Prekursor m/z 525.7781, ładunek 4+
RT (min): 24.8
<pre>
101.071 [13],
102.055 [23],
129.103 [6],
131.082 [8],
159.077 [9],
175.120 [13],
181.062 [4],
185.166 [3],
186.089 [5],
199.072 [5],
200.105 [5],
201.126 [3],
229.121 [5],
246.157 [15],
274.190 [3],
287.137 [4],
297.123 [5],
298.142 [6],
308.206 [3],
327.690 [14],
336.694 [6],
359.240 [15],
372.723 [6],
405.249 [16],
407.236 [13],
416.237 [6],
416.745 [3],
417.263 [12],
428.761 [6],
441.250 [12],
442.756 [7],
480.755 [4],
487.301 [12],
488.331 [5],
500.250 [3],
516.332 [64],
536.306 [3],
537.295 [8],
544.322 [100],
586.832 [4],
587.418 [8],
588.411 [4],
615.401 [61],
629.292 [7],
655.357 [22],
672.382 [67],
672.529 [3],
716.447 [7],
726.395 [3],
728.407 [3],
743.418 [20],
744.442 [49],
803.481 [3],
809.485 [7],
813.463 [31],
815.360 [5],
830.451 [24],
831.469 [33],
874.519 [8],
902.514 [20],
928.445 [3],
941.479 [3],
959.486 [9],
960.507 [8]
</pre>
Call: RDVEEADLVLTMTQSHKK 0.90
PTMs: none; Calculated monoisotopic mass: 2099.0681 Da; Matched intensity: 10%; Protein match: Protein-tyrosine phosphatase (SAMN02745219_02052, A0A1M6HMX2); Residues: 77-94; Stretches of unproven order: R1-E4, A6-D7, T11-M12, T13-K18
Matched peaks: 728.407 -> y(6); 960.507 -> y(8); 480.755 -> y(8)^2; 537.295 -> y(9)^2; 586.832 -> y(10)^2; 500.250 -> b(4); 629.292 -> b(5); 815.360 -> b(7); 928.445 -> b(8); 129.103 -> y(1)-18; 101.071 -> imm Q; 102.055 -> imm E

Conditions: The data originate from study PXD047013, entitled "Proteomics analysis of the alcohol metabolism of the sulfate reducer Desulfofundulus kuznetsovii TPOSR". Sampled organism(s): Desulfofundulus sp. TPOSR. Experimental condition: strain: TPOSR (DSM 110707); genome: GCF_011393055.1; material: cells; treatment: lactate (20 mM) as electron donor; time: mid-exponential phase. Enzymatic digestion was performed using trypsin. The spectra come from Orbitrap Exploris 480, and fragmentation was by HCD.